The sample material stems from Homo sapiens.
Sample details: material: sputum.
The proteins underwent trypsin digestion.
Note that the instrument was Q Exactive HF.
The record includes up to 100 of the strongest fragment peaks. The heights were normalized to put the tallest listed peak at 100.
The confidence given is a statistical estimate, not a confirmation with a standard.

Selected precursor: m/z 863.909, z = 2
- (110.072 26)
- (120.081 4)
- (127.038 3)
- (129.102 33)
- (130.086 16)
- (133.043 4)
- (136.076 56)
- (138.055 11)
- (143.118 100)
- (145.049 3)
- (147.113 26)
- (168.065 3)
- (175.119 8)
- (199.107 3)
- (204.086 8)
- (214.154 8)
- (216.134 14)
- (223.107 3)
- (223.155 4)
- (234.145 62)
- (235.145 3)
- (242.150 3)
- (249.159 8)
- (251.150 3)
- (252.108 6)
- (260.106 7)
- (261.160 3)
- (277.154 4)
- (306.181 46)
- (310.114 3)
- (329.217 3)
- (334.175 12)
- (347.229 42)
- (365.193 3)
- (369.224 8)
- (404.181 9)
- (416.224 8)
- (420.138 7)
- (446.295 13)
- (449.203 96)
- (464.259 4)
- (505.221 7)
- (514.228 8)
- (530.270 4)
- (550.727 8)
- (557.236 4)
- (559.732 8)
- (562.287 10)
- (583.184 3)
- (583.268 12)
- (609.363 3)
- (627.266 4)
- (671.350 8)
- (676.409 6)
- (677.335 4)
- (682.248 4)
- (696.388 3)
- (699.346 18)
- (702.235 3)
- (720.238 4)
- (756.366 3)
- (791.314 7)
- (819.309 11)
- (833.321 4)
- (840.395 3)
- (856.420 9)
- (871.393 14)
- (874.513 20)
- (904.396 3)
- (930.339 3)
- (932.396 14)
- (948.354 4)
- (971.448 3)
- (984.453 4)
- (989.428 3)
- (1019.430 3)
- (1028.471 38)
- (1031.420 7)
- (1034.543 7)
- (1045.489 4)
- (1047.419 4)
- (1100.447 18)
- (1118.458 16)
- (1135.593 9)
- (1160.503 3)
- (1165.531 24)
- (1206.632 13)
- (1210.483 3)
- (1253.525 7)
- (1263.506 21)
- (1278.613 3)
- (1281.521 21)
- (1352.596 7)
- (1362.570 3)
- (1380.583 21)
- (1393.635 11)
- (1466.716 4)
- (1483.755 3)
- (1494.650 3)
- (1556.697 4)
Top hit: [+57.0215]-LYDLHGDC[+57.0215]SYVLSK
Probability correct: 0.90
Modifications: carbamidomethylation on the N-terminus and carbamidomethylation on C8
Chemical formula: C76H115N19O25S
Monoisotopic mass: 1725.8032 Da
Bond coverage: 13 of 13
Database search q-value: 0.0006
Source protein: Mucin-5B (MUC5B, Q9HC84)
Protein positions: 440-453
Observed mass: 1725.803 Da
Fragment annotation: 110.072 [immonium H], 129.102 [y1-H2O], 130.086 [y1-NH3], 133.043 [immonium C(cam)], 136.076 [immonium Y], 143.118 [a1], 147.113 [y1], 216.134 [y2-H2O], 223.155 [internal LH-CO], 234.145 [y2], 251.150 [internal LH], 306.181 [a2], 310.114 [internal HGD], 329.217 [y3-H2O], 334.175 [b2], 347.229 [y3], 446.295 [y4], 449.203 [b3], 550.727 [b9-H2O 2+], 559.732 [b9 2+], 562.287 [b4], 583.268 [y10 2+], 609.363 [y5], 671.350 [a5], 696.388 [y6], 699.346 [b5], 756.366 [b6], 856.420 [y7], 871.393 [b7], 971.448 [y8], 1028.471 [y9], 1031.420 [b8], 1100.447 [b9-H2O], 1118.458 [b9], 1165.531 [y10], 1253.525 [a10], 1263.506 [b10-H2O], 1278.613 [y11], 1281.521 [b10], 1352.596 [a11], 1362.570 [b11-H2O], 1380.583 [b11], 1393.635 [y12], 1556.697 [y13]